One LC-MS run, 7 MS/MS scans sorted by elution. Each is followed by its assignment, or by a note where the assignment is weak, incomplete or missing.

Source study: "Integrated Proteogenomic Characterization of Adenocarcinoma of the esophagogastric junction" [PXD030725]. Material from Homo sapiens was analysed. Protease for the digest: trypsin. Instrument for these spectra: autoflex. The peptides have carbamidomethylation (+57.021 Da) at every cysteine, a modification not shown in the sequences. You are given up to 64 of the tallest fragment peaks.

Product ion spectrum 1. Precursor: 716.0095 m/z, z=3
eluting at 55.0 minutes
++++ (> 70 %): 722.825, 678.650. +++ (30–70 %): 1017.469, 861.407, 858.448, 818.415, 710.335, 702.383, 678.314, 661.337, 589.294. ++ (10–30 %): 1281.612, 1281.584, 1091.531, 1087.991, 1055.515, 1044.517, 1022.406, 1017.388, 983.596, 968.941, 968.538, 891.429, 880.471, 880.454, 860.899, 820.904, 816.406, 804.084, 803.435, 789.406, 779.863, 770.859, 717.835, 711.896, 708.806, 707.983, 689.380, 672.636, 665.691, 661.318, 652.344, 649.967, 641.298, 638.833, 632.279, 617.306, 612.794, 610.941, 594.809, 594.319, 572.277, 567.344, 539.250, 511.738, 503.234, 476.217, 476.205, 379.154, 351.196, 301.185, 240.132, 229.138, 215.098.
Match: LPSQYIYGFGETEHTTFR
Match probability: 90%
Modifications: none | Bond coverage: 9 of 17 | Taxon: Homo sapiens
Assignments: 722.825 [y12^2+] | 678.650 [y17^3+ iso1] | 678.314 [y17^3+] | 702.383 [b6] | 661.337 [y5] | 589.294 [b5] | 710.335 [precursor-17^3+] | 641.298 [y11^2+] | 891.429 [y7] | 860.899 [y14^2+] | 539.250 [y9^2+] | 770.859 [y13-17^2+] | 612.794 [y10^2+] | 1281.584 [y11] | 572.277 [b5-17] | 632.279 [y11-18^2+]

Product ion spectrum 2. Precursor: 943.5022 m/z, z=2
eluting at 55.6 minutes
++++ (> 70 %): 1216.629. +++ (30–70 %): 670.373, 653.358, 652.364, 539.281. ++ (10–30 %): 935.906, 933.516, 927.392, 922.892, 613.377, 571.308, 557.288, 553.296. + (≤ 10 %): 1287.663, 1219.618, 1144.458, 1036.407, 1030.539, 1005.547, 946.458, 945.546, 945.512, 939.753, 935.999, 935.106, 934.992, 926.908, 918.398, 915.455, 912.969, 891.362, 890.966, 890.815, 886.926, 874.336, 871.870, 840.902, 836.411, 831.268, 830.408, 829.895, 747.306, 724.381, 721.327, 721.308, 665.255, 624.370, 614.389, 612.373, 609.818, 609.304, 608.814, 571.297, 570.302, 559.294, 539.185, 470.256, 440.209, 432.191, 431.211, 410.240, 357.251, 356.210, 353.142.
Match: ILENTVPDASAYPVLQR
Match probability: 90%
Modifications: none | Bond coverage: 7 of 16 | Taxon: Homo sapiens
Assignments: 1216.629 [y11] | 670.373 [b6] | 653.358 [b6-17] | 652.364 [b6-18] | 553.296 [b5-18] | 933.516 [y8] | 571.308 [b5] | 356.210 [b3] | 612.373 [y5] | 934.992 [precursor-17^2+] | 608.814 [y11^2+] | 470.256 [b4] | 830.408 [y15^2+]

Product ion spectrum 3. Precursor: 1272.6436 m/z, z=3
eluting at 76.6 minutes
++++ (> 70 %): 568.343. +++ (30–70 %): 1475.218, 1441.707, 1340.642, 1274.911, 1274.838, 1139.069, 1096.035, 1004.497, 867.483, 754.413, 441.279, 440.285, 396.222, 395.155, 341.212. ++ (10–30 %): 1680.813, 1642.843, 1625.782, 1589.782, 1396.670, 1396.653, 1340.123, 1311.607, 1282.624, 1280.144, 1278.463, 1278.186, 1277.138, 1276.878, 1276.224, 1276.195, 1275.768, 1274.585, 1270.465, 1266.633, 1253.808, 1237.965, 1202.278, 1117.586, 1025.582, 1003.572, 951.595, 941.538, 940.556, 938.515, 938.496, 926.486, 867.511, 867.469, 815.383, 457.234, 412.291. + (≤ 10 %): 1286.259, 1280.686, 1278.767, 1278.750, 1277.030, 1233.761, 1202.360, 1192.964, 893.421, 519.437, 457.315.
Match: LQVVQADIASIDSDAVVHPTNTDFYIGGEVGNTLEK
Match probability: 60%
Assignments: 568.343 [b5] | 440.285 [b4] | 867.483 [b8] | 1475.218 [y28^2+] | 341.212 [b3] | 1096.035 [y20^2+] | 754.413 [b7] | 1266.633 [precursor-18^3+] | 1625.782 [y15-17] | 938.515 [b9] | 412.291 [a4] | 1025.582 [b10]

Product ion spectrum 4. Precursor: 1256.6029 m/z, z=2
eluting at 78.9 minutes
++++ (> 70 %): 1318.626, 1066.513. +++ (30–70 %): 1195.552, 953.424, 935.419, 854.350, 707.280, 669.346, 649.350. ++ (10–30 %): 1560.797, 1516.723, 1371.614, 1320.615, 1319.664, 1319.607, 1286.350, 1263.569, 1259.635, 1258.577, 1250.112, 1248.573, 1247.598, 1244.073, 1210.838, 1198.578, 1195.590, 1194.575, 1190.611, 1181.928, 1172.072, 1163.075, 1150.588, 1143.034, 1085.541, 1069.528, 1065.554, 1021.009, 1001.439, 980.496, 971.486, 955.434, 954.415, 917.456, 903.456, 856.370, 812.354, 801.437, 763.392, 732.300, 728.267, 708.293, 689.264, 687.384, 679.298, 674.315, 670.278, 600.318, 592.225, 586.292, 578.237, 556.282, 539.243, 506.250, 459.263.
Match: DLDFSEFVIQPQNESNPELYK
Match probability: 90%
Modifications: none | Bond coverage: 8 of 20 | Taxon: Homo sapiens
Assignments: 1318.626 [y11] | 1066.513 [b9] | 953.424 [b8] | 707.280 [b6] | 854.350 [b7] | 649.350 [y5] | 935.419 [b8-18] | 1516.723 [b13-17] | 578.237 [b5] | 1194.575 [b10] | 670.278 [internal PQNESN] | 763.392 [y6] | 1247.598 [precursor-18^2+] | 903.456 [y15^2+] | 689.264 [b6-18]

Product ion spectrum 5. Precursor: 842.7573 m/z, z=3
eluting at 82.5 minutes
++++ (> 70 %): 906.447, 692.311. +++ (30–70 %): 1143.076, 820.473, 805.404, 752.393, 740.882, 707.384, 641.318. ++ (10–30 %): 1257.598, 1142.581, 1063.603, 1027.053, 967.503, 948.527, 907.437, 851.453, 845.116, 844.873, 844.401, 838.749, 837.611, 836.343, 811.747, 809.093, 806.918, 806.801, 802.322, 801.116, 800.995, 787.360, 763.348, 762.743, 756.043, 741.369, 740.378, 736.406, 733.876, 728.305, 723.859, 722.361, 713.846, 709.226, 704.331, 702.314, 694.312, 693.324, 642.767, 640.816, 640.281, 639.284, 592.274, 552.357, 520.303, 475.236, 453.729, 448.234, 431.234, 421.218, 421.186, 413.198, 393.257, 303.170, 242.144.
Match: LEPPWINVLQEDSVTLTCQGAR
Match probability: 90%
Modifications: only the fixed ones | Bond coverage: 6 of 21 | Taxon: Homo sapiens
Assignments: 906.447 [y8] | 692.311 [y6] | 805.404 [y7] | 1143.076 [y20^2+ iso1] | 431.234 [y4] | 736.406 [b6] | 453.729 [y8^2+] | 1142.581 [y20^2+]

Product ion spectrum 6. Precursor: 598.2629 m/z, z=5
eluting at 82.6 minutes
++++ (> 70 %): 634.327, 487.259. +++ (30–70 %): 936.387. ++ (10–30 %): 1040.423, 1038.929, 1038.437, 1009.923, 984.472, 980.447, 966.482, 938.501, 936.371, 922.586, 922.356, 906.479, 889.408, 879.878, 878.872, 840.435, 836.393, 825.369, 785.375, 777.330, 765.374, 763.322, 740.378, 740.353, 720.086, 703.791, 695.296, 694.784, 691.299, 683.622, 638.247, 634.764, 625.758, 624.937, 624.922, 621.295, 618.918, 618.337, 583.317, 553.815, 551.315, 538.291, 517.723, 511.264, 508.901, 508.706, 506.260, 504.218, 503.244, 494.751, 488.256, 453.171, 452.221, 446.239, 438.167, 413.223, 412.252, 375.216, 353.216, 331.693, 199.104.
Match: DGHQSSHGDIFSHFFGDFGFMFGGTPR
Match probability: 90%
Modifications: none | Bond coverage: 10 of 26 | Taxon: Homo sapiens
Assignments: 634.327 [y6] | 487.259 [y5] | 936.387 [b17^2+] | 1038.929 [b19^2+ iso1] | 694.784 [b13-17^2+] | 765.374 [y7] | 1038.437 [b19^2+] | 634.764 [b12^2+] | 517.723 [b10^2+] | 508.706 [b10-18^2+] | 438.167 [b4] | 625.758 [b12-18^2+] | 1009.923 [b18^2+] | 878.872 [b16^2+]

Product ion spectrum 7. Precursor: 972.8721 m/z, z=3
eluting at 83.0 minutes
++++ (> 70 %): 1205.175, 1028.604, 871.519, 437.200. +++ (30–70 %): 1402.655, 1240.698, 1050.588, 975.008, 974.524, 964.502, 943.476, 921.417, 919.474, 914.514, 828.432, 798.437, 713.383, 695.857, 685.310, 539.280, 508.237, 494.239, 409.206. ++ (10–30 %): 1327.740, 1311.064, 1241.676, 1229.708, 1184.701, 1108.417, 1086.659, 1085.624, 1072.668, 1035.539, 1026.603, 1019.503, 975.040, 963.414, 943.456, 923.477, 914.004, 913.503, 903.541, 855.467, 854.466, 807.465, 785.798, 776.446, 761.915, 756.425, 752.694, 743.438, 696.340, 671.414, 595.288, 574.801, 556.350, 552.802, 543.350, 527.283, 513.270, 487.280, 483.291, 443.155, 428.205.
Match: (pyro)-QPDLAPGLTTIGASPTQTVTLVTQPVVTK
Match probability: 90%
Modifications: cyclisation to pyroglutamate on the N-terminus | Bond coverage: 7 of 28 | Taxon: Homo sapiens
Assignments: 1205.175 [y24^2+] | 437.200 [b4] | 871.519 [y8] | 409.206 [a4] | 508.237 [b5] | 1240.698 [y25^2+] | 527.283 [internal PTQTV] | 914.004 [y18^2+] | 1184.701 [y11] | 671.414 [y6] | 543.350 [y5]